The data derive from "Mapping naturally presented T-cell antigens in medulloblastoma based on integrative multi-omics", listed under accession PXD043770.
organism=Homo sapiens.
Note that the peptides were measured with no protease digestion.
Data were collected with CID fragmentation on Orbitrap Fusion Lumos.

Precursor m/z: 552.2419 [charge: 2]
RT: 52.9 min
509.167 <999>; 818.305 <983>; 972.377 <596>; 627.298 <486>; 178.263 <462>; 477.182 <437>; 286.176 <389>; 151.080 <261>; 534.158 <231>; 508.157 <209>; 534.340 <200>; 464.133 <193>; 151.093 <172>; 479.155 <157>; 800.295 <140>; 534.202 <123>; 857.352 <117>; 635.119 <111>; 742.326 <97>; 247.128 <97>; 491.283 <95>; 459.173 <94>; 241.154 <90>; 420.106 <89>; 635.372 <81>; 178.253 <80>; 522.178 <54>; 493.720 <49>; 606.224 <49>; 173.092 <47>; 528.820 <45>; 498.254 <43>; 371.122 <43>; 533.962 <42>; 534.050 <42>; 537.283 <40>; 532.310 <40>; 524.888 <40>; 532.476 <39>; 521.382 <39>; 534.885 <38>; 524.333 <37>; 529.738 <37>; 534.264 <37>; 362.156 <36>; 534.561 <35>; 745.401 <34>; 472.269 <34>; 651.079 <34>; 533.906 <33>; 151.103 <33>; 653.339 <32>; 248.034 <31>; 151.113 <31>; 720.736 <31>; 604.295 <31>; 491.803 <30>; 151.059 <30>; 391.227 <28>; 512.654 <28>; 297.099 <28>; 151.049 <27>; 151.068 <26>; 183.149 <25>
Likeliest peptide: TALPDEDDDL (prob. 99%)
Modifications: none
Monoisotopic mass: 1102.4666 Da
Precursor error: +2.4 ppm
Matched intensity: 43%
Cleavages seen: 7 of 9
Protein match: GTP-binding nuclear protein Ran (RAN, P62826)
Species: Homo sapiens
Measured neutral mass: 1102.469 Da
Order not fixed by the main ion series: T1-A2, P4-D5
Fragment annotation:
173.092 → b2
247.128 → y2
286.176 → b3
362.156 → y3
459.173 → y4-18
477.182 → y4
498.254 → b5
606.224 → y5
627.298 → b6
742.326 → b7
800.295 → y7-18
818.305 → y7
857.352 → b8
972.377 → b9